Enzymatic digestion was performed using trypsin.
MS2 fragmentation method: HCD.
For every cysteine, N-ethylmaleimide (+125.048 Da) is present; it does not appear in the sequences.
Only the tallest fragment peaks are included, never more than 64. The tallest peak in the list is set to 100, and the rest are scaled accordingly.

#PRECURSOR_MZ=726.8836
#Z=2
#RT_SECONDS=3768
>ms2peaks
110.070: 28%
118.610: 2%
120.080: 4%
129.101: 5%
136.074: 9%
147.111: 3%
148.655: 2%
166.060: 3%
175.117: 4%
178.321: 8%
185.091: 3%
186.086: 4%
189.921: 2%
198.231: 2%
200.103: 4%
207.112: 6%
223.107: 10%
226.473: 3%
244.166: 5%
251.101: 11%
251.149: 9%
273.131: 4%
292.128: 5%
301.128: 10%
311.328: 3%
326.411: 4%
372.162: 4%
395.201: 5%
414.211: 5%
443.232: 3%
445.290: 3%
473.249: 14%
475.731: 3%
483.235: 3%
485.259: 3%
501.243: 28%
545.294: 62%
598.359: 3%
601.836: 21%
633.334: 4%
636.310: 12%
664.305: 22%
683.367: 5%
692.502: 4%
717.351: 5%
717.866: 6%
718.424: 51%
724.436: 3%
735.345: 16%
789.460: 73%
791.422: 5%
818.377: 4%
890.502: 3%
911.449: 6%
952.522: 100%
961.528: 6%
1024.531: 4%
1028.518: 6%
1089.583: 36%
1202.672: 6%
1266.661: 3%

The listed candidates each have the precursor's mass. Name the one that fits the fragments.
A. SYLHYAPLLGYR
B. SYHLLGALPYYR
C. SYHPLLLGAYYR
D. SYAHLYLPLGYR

Best fit: A
Per candidate, the matched b and y ions number 15 for A, 7 for B, 7 for C and 9 for D.

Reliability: very strong
Peak identities:
110.070  H immonium
136.074  Y immonium
175.117  y1
223.107  a2
251.101  b2
251.149  int(LH)
301.128  int(HY)
372.162  int(HYA)
395.201  y3
414.211  int(YLH)
473.249  b8++
483.235  b4-H2O
501.243  b4
545.294  y9++
601.836  y10++
636.310  a5
664.305  b5
683.367  y11++
718.424  y6
735.345  b6
789.460  y7
952.522  y8
1089.583  y9
1202.672  y10